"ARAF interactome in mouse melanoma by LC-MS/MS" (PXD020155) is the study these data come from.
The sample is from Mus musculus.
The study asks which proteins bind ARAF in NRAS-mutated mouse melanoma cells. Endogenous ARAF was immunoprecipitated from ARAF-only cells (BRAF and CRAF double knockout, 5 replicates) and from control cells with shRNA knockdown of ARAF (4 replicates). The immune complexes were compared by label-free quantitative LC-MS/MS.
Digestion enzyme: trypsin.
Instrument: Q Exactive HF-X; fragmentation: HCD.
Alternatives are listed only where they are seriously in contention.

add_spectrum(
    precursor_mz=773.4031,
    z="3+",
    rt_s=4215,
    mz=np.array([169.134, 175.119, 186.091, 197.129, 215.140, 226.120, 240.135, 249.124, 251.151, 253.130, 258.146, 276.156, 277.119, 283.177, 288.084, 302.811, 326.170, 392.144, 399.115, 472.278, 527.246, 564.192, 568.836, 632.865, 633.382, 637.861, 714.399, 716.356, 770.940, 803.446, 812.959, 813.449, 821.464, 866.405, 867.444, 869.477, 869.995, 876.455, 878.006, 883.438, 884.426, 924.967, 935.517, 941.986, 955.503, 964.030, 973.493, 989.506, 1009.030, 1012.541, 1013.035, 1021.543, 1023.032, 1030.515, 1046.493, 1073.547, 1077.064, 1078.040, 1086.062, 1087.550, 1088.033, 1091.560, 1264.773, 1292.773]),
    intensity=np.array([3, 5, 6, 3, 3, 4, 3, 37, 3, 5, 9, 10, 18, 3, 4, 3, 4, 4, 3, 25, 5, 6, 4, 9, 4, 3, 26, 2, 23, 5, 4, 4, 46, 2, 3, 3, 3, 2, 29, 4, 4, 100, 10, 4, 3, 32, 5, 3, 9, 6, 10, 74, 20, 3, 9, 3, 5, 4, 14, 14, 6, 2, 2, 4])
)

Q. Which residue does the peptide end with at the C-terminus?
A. The residue is arginine (R).

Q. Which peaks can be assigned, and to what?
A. [(175.119, "y1"), (568.836, "y10^2"), (632.865, "y11^2"), (714.399, "y12^2"), (770.940, "y13^2"), (821.464, "y14^2"), (878.006, "y15^2"), (935.517, "y16^2"), (964.030, "y17^2"), (1021.543, "y18^2"), (1086.062, "y19^2"), (277.119, "b2"), (392.144, "b3"), (564.192, "b5"), (1012.541, "y18-H2O^2"), (1013.035, "y18-NH3^2"), (1077.064, "y19-H2O^2"), (249.124, "a2"), (197.129, "LT-H2O internal"), (215.140, "LT internal"), (251.151, "HL internal"), (288.084, "DGD internal")]

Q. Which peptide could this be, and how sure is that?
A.
- FEDGDLTLYQSNAILRHLGR - 0.99

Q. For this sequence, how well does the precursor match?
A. That is an error of +2.6 ppm, since the calculated m/z is 773.4011.